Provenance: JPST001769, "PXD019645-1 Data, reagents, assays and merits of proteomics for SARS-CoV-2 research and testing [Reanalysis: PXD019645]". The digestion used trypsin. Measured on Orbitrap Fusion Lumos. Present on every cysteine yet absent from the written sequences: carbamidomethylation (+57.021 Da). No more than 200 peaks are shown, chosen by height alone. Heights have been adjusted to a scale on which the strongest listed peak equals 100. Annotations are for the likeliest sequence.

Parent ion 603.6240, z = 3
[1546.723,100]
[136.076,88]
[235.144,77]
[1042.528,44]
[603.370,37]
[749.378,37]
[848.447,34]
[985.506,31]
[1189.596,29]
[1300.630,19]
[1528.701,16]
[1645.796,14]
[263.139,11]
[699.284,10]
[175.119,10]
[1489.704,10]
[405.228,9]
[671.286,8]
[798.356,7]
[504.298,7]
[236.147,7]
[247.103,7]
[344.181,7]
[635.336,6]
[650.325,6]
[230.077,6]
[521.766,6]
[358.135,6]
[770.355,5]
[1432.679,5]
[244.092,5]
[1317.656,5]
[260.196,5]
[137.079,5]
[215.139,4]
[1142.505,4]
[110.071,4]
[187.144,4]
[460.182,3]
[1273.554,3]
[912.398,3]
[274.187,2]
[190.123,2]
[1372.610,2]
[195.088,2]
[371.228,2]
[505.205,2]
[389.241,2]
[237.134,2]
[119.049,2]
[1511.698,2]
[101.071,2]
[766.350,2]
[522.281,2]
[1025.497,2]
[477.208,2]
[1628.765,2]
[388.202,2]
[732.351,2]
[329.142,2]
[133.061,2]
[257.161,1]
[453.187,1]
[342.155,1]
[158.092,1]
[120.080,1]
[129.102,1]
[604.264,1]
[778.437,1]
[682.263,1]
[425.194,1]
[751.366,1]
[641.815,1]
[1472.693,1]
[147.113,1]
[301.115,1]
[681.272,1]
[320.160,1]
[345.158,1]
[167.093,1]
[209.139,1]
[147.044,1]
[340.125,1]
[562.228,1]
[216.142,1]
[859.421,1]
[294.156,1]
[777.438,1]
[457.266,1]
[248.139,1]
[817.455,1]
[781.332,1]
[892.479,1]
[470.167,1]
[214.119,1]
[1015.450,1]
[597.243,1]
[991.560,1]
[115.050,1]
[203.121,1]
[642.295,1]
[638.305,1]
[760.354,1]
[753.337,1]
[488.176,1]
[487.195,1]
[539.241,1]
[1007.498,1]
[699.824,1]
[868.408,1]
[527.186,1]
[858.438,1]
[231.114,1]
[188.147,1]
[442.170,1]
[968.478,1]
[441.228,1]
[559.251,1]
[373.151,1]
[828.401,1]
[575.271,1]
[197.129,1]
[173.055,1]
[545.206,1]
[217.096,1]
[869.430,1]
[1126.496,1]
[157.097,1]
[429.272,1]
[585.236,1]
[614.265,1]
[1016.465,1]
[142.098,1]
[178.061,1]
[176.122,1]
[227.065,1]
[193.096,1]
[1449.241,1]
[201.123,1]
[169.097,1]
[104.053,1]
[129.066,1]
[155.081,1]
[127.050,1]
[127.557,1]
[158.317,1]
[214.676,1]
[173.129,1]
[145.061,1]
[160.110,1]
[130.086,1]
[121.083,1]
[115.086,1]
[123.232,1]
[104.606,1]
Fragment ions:
175.119 y1 +R
274.187 y2 +V
405.228 y3 +M
504.298 y4 +V
635.336 y5 +M
749.378 y6 +N
848.447 y7 +V
985.506 y8 +H
1042.528 y9 +G
521.766 y9++
1189.596 y10 +F
1317.656 y11 +Q
1432.679 y12 +D
1489.704 y13 +G
1546.723 y14 +G
1645.796 y15 +V
263.139 b2 +YV
320.160 b3 +G
158.092 y1-NH3
257.161 y2-NH3
388.202 y3-NH3
732.351 y6-NH3
968.478 y8-NH3
1025.497 y9-NH3
1300.630 y11-NH3
1528.701 y14-H2O
1628.765 y15-NH3
235.144 a2
115.050 int. GG
129.102 int. VG-CO
145.061 int. GD-CO
157.097 int. VG
167.093 int. GH-CO
173.055 int. GD
195.088 int. GH
203.121 int. MV-CO
209.139 int. HV-CO
214.119 int. VN
230.077 int. GGD
231.114 int. MV
237.134 int. HV
244.092 int. DQ
294.156 int. GHV
301.115 int. GDQ
342.155 int. FGH
345.158 int. VNM
358.135 int. GGDQ
441.228 int. FGHV
101.071 imm(Q)
104.053 imm(M)
110.071 imm(H)
120.080 imm(F)
136.076 imm(Y)
121.083 imm(F) isotope
137.079 imm(Y) isotope
176.122 y1 isotope
236.147 a2 isotope
Candidate sequences:
  YVGGDQFGHVNMVMVR: very high
Matched intensity: 77%
Stretches of unproven order: none